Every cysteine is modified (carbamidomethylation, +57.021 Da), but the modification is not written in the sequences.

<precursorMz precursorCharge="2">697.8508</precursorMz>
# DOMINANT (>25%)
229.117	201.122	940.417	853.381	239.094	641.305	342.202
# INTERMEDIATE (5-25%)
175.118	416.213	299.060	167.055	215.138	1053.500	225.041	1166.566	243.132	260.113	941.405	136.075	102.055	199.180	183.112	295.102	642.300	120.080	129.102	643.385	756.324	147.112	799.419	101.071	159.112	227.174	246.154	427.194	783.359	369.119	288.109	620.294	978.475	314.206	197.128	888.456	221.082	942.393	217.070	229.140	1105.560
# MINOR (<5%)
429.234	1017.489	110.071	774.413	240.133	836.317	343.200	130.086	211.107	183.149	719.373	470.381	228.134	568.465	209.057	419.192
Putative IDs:
- VELLSPDAYMTR [very high]
Modifications: none
Elemental formula: C61H99N15O20S
Share of listed intensity explained: 55%
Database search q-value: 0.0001
From protein: Radical SAM (Modular protein) (NITMOv2_0404, A0A0K2G7C9)
Protein's organism: Nitrospira moscoviensis
Residues whose order the peaks leave open: V1-E2, A8-T11
Ion assignments: [(102.055, "Imm-E"), (136.075, "Imm-Y"), (175.118, "y1"), (199.180, "int(LL-CO)"), (201.122, "a2"), (211.107, "b2-H2O"), (215.138, "int(EL-CO)"), (227.174, "int(LL)"), (229.117, "b2"), (243.132, "int(EL)"), (314.206, "a3"), (342.202, "b3"), (427.194, "y7++"), (641.305, "y5"), (756.324, "y6"), (853.381, "y7"), (940.417, "y8"), (1053.500, "y9"), (1166.566, "y10")]

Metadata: Sample origin: Nitrospira moscoviensis. Conditions of this sample: run type: fraction series; strain: M-1; genome: NZ_CP011801.1; material: cells; medium: NOB mineral salts medium with nitrite; setting: membrane bioreactor, steady state; extract: soluble protein fraction, high pH reversed-phase fractionated; fraction: high pH fraction 4. The protease used was trypsin. For these measurements the instrument was Q Exactive.